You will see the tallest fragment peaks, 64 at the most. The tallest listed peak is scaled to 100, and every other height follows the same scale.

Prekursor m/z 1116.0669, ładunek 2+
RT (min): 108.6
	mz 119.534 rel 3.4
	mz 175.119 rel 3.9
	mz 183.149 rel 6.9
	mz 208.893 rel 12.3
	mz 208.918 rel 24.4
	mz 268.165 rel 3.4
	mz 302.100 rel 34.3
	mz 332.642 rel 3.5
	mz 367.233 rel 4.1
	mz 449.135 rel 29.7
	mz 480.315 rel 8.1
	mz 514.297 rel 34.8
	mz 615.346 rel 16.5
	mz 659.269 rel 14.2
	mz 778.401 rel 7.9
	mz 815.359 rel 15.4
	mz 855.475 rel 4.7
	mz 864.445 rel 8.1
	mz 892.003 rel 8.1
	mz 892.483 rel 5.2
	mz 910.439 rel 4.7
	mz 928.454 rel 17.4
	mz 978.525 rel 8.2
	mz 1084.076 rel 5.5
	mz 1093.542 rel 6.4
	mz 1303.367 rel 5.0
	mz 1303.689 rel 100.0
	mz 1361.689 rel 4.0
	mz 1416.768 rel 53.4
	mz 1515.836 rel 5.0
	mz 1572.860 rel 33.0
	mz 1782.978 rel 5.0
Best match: ADDM[+15.9949]PIGVLPIDSIYTPIER, probability 99%
Mods: oxidation on M4
Molecular formula: C99H159N23O33S
Mass error: +0.0 ppm
Backbone bonds with an ion: 12 of 19
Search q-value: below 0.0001
Precursor neutral mass: 2230.119 Da
Order not shown by the fragments: A1-D3, P5-I6, P10-I11, S13-I14, P17-E19
Annotated peaks: 175.12 is y1 | 268.17 is internal-PIG | 302.10 is b3 | 367.23 is internal-PIGV | 449.14 is b4 | 480.32 is internal-PIGVL | 514.30 is y4 | 615.35 is y5 | 659.27 is b6 | 778.40 is y6 | 815.36 is b8 | 864.45 is b9-CH4SO | 892.00 is y16²⁺ | 910.44 is b9-H2O | 978.53 is y8 | 1093.54 is y9 | 1303.69 is y11 | 1416.77 is y12 | 1515.84 is y13 | 1572.86 is y14 | 1782.98 is y16

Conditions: Label-free proteomics of water kefir lactic acid bacteria (Lactobacillus nagelii and Lactobacillus hordei) grown alone or in co-culture with Saccharomyces cerevisiae, to predict metabolic exchange between bacteria and yeast. Cultures were grown in water kefir medium for 10 h in triplicate; this dataset holds a single-culture L. hordei run. Sample conditions: organism: Liquorilactobacillus hordei; strain: TMW 1.1822; material: whole culture cells; treatment: none (single culture); time: 10 hour; medium: water kefir medium. The digestion used trypsin. Fragmentation: HCD; instrument: Q Exactive HF.